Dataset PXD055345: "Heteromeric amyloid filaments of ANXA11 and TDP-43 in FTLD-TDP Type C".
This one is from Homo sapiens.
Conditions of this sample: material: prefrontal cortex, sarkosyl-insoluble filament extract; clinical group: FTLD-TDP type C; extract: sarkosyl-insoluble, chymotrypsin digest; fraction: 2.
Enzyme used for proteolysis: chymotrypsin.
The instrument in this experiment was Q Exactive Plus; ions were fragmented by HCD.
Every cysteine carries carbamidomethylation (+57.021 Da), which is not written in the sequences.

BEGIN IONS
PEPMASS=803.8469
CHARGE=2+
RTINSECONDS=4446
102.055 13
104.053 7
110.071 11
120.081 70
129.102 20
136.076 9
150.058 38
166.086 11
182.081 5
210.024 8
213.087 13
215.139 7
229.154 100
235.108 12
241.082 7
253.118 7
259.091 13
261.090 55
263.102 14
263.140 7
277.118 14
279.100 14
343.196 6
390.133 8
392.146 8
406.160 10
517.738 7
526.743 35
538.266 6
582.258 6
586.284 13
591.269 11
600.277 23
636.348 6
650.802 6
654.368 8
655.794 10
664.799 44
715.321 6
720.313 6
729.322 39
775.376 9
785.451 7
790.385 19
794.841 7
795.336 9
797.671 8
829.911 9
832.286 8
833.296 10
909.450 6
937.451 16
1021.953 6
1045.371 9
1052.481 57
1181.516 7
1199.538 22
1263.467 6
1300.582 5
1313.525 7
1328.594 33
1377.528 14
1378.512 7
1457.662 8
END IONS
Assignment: KRMTGSEFDFEEM
Confidence: firm, 99%
PTMs: none | Molecular formula: C68H103N17O24S2 | Theoretical neutral mass: 1605.6803 Da | Precursor error: -0.7 ppm | Explained intensity: 62% | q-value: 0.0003 | Protein match: Rab GDP dissociation inhibitor beta (GDI2, P50395) | Residues: 422-434 | Organism: Homo sapiens | Observed mass: 1605.679 Da | Termini: one end was not made by the enzyme | Residues whose order the peaks leave open: K1-E7
Peak assignments: 150.06 is y1; 279.10 is y2; 790.39 is b7; 937.45 is b8; 1052.48 is b9; 526.74 is b9 2+; 1199.54 is b10; 600.28 is b10 2+; 1328.59 is b11; 664.80 is b11 2+; 729.32 is b12 2+; 261.09 is y2-H2O; 390.13 is y3-H2O; 517.74 is b9-H2O 2+; 591.27 is b10-H2O 2+; 655.79 is b11-H2O 2+; 720.31 is b12-H2O 2+; 794.84 is precursor-H2O 2+; 795.34 is precursor-NH3 2+; 235.11 is internal FD-CO; 241.08 is internal EE-H2O; 259.09 is internal EE; 263.10 is internal FD; 277.12 is internal EF; 392.15 is internal EFD; 406.16 is internal FEE; 102.06 is E immonium; 104.05 is M immonium; 120.08 is F immonium